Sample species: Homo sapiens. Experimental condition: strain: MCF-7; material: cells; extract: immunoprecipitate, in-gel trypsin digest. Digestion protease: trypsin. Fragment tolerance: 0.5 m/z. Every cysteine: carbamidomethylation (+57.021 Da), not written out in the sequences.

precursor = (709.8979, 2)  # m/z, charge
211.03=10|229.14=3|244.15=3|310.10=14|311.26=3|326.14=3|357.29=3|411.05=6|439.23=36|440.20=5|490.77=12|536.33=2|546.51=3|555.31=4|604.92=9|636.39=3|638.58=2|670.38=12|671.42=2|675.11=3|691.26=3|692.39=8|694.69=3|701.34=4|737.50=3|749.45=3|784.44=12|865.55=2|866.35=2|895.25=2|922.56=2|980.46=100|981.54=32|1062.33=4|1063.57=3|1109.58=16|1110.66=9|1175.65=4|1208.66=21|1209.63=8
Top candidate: [+26.0157]-IAVEPVNPSELPK - fairly high
Modifications: an acetaldehyde adduct on the N-terminus | Calculated monoisotopic mass: 1417.7817 Da | Error: -0.3 ppm | Intensity explained: 83% | Protein match: 116 kDa U5 small nuclear ribonucleoprotein component (EFTUD2, Q15029) | Protein's organism: Homo sapiens | Precursor neutral mass: 1417.781 Da | Residues whose order the peaks leave open: I1-A2, P8-E10, P12-K13
Ions assigned: b2 = 211.03 | y2 = 244.15 | b3 = 310.10 | y3 = 357.29 | b4 = 439.23 | b4+i = 440.20 | y9^2 = 490.77 | b5 = 536.33 | y11^2 = 604.92 | y6 = 670.38 | y6+i = 671.42 | b7 = 749.45 | y7 = 784.44 | y8-H2O = 865.55 | y9 = 980.46 | y9+i = 981.54 | y10 = 1109.58 | y10+i = 1110.66 | b11 = 1175.65 | y11 = 1208.66 | y11+i = 1209.63